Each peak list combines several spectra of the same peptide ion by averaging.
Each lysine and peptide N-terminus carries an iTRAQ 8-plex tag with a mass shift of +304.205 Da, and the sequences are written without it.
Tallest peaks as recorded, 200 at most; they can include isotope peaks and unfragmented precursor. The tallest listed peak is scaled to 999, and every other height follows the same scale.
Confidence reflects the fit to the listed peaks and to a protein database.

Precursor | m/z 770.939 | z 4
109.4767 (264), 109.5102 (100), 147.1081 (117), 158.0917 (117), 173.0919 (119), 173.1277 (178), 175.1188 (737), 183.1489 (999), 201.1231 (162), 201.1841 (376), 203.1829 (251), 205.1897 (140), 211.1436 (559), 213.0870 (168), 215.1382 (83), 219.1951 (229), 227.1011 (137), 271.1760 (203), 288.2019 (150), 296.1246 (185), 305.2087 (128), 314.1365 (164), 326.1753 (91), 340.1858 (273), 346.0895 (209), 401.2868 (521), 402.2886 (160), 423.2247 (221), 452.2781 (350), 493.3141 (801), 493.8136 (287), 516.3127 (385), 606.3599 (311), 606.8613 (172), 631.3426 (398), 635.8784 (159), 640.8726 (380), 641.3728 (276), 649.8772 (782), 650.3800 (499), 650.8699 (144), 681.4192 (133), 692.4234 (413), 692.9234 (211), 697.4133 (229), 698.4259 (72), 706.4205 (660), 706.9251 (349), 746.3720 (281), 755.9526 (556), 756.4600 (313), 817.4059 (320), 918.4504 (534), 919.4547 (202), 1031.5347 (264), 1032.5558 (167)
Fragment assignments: y_1-17 158.0917, internal TA 173.0919, internal SI-28 173.1277, y_1 175.1188, internal PL-28 183.1489, internal SI 201.1231, internal PL 211.1436, internal LT 215.1382, internal PE 227.1011, y_2-17 271.1760, y_2 288.2019, internal PES-18 296.1246, intact tag 305.2087, internal PES 314.1365, internal PLE 340.1858, internal DDD 346.0895, y_3 401.2868, y_3 iso1 402.2886, b_1 452.2781, b_3^2+ 493.3141, b_3^2+ iso1 493.8136, y_4 516.3127, b_5^2+ 606.3599, b_5^2+ iso1 606.8613, y_5 631.3426, b_6-18^2+ 640.8726, b_6-18^2+ iso1 641.3728, b_6^2+ 649.8772, b_6^2+ iso1 650.3800, b_7-18^2+ 697.4133, b_7^2+ 706.4205, b_7^2+ iso1 706.9251, y_6 746.3720, b_8^2+ 755.9526, b_8^2+ iso1 756.4600, y_7 817.4059, y_8 918.4504, y_8 iso1 919.4547, y_9 1031.5347
Ranked matches:
1) FTKPESIVPLETVLTADDDIIR (confidence 99%)
Calculated mass: 3079.7266 Da; Explained intensity: 80%; Bond coverage: 15 of 21; Taxon: Arabidopsis thaliana; Order not shown by the fragments: T2-K3, P4-E5, P9-V13

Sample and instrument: Sample organism: Arabidopsis thaliana. Peptide fragmentation: HCD.